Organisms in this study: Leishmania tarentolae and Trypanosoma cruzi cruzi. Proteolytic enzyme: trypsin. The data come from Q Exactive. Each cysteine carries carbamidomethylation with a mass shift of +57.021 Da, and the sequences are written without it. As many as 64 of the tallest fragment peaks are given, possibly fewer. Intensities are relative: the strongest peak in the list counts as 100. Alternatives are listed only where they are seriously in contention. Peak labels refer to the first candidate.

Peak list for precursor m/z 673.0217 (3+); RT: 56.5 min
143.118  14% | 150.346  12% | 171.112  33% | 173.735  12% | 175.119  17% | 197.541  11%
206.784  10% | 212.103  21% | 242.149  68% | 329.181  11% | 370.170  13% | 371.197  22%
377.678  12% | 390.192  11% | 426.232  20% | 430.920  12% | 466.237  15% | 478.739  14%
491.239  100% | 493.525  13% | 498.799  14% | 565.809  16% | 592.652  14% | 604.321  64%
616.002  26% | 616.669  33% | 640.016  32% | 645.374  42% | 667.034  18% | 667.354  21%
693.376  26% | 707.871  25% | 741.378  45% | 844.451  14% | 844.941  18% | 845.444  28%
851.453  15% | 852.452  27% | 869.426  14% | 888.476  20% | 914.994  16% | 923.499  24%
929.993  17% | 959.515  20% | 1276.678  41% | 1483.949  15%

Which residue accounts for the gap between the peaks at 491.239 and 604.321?
The spacing of 113.082 matches leucine or isoleucine (L/I), whose residue mass is 113.084.

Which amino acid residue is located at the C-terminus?
Arginine (R)

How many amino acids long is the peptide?
Number of residues: 19.

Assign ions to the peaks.
- 175.119: y1
- 491.239: y5
- 604.321: y6
- 741.378: y7
- 371.197: y7^2+
- 869.426: y8
- 478.739: y9^2+
- 844.941: y15^2+
- 929.993: y17^2+
- 329.181: b4
- 466.237: b5
- 851.453: b8
- 426.232: b8^2+
- 1276.678: b12
- 212.103: b3-H2O
- 565.809: b11-H2O^2+
- 667.354: parent-NH3^3+
- 143.118: internal-AV-CO
- 171.112: internal-AV
- 242.149: internal-IGA
- 845.444: y15^2+ isotope

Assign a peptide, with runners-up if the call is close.
ASAVHRQTPLSQHIGAMGR (prob. 0.99)

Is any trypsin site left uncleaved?
After R6; 1 in total.

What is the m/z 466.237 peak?
That's b5 at m/z 466.237, in other words the first 5 residues (ASAVH), charge 1+.